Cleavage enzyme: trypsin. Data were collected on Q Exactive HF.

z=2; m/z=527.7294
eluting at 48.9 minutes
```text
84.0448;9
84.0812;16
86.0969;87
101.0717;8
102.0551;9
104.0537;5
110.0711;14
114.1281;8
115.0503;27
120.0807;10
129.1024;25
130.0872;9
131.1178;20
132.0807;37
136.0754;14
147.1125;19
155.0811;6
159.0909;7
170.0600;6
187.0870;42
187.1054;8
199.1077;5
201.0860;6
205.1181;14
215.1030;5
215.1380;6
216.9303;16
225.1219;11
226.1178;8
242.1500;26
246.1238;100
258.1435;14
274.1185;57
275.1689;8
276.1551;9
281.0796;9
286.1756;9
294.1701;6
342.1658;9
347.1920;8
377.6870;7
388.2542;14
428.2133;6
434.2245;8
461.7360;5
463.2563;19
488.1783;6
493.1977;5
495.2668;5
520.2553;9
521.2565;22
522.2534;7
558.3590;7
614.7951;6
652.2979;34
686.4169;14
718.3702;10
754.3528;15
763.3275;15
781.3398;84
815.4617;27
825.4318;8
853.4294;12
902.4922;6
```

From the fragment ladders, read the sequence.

At charge 2+, a precursor m/z of 527.7294 gives a neutral mass of 1053.444 Da.

In the y series, reading runs from the C-terminus and begins at water plus a proton (19.018):
y1 147.1125: +128.0947 = K
y2 276.1551: +129.0426 = E
y3 347.1920: +71.0369 = A
y4 434.2245: +87.0325 = S
y5 521.2565: +87.0320 = S
y6 652.2979: +131.0414 = M
y7 781.3398: +129.0419 = E
From the last y ion to the intact peptide (MH+): 273.11 = possibly S + W (order not shown)

Reading, N- to C-terminus: (273.11 Da)EMSSAEK (unresolved stretches are given as masses).

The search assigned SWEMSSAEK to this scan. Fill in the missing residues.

273.11 = SW (calculated 273.111)
Its calculated mass is 1053.444 Da, and the precursor gives 1053.444.

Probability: 99%
Assignments: immonium E-H2O 84.04; immonium K-NH3 84.08; immonium E 102.06; immonium M 104.05; y1-H2O+ 129.10; y1-NH3+ 130.09; y1+ 147.11; immonium W 159.09; a2+ 246.12; y2-H2O+ 258.14; b2+ 274.12; y2+ 276.16; y3+ 347.19; y4+ 434.22; y5+ 521.26; y5+ 13C 522.25; y6+ 652.30; y7-H2O+ 763.33; y7+ 781.34